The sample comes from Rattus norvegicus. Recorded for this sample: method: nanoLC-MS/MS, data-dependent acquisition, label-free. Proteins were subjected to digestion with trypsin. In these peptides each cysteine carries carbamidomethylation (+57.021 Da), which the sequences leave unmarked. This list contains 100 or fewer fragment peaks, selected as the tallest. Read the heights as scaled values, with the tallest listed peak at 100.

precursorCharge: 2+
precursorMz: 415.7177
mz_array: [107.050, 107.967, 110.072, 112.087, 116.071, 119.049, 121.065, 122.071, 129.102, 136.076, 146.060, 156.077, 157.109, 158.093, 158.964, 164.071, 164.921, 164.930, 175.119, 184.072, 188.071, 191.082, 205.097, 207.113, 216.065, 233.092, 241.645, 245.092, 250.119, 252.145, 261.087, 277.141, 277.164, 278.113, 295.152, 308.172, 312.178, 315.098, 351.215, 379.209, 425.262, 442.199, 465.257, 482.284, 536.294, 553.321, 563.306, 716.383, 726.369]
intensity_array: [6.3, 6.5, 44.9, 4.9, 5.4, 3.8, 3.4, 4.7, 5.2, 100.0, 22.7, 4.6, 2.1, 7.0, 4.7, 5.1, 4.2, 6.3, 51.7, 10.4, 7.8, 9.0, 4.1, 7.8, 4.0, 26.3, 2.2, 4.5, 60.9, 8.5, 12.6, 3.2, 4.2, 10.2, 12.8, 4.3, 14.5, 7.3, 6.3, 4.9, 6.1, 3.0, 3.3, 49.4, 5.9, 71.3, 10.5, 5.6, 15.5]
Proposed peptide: NYAGLHR
Certainty: high, 99%
Modified residues: none | Chemical formula: C36H55N13O10 | Theoretical neutral mass: 829.4195 Da | Precursor error: +1.6 ppm | Intensity explained: 69% | Backbone bonds with an ion: 6 of 6 | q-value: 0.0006 | Protein: Beta-glucuronidase (Gusb, P06760) | Position in protein: 209-215 | Taxon: Rattus norvegicus | Specificity: one end was not made by the enzyme
Fragment matches:
m/z 136.076: Imm-Y
m/z 553.321: y5
m/z 250.119: a2
m/z 175.119: y1
m/z 482.284: y4
m/z 110.072: Imm-H
m/z 312.178: y2
m/z 295.152: y2-NH3
m/z 261.087: b2-NH3
m/z 278.113: b2
m/z 158.093: y1-NH3
m/z 425.262: y3
m/z 536.294: y5-NH3
m/z 716.383: y6
m/z 379.209: AGLH internal
m/z 112.087: Imm-R-NH3
m/z 308.172: GLH internal
m/z 277.164: y5^2+
m/z 465.257: y4-NH3
m/z 241.645: y4^2+
m/z 157.109: y1-H2O